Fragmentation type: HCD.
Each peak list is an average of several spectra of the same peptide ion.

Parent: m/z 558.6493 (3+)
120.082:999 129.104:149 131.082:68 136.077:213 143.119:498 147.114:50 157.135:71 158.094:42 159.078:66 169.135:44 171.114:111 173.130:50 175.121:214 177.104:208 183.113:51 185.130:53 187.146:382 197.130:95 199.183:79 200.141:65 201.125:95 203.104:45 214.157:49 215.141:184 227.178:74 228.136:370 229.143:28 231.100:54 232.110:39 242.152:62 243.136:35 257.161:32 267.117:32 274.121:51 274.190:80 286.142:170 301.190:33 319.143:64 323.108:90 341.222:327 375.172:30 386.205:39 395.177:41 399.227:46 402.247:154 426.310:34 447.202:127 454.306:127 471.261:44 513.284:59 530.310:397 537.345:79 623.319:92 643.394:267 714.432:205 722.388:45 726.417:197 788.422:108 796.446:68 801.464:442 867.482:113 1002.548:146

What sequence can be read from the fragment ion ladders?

The precursor m/z of 558.6493 at charge 3+ translates to a neutral mass of 1672.926 Da.

Starting from water plus a proton (19.018), the y series reads from the C-terminus:
y1 175.121: +156.103 = R
y2 274.190: +99.069 = V
y3 402.247: +128.057 = Q
y4 530.310: +128.063 = Q
y5 643.394: +113.084 = L/I
y6 714.432: +71.038 = A
y7 801.464: +87.032 = S
Step from the final y ion to the whole peptide (MH+): 872.47 = a gap, left open

b ions, from the N-terminus, starting at a proton (1.007):
b? 171.114: +170.107 = a gap that fits A + V, or G + L/I (order open)
b? 228.136: +57.022 = G
b? 341.222: +113.086 = L/I
b? 454.306: +113.084 = L/I
b? 726.417: +272.111 = a gap, left open

Given the precursor mass, the b ion at 726.417 and the y ion at 801.464 break bonds that are 147.06 apart: F

Combined: [170.107]GLL[272.111]FSALQQVR. These steps give only the mass of each gap. Read L as L or I.

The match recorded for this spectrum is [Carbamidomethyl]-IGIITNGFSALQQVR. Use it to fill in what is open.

- [Carbamidomethyl]-I: calculated 170.106, observed 170.107
- TNG: calculated 272.112, observed 272.111
The peptide's calculated mass is 1672.926 Da.

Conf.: very strong, 99%
Marked peaks: [(120.08, "F immonium"), (131.08, "SA-CO internal"), (143.12, "a1"), (157.14, "AL-CO internal"), (158.09, "y1-NH3"), (159.08, "SA internal"), (171.11, "b1"), (175.12, "y1"), (185.13, "AL internal"), (187.15, "IT-CO internal"), (197.13, "IT-H2O internal"), (199.18, "II-CO internal"), (200.14, "a2"), (214.16, "LQ-CO internal"), (215.14, "IT internal"), (227.18, "II internal"), (228.14, "b2"), (229.14, "b2 iso1"), (242.15, "LQ internal"), (257.16, "y2-NH3"), (274.19, "y2"), (319.14, "NGF internal"), (341.22, "b3"), (386.21, "ITNG internal"), (402.25, "y3"), (426.31, "a4"), (454.31, "b4"), (513.28, "y4-NH3"), (530.31, "y4"), (537.35, "b5-H2O"), (643.39, "y5"), (714.43, "y6"), (726.42, "b7"), (801.46, "y7")]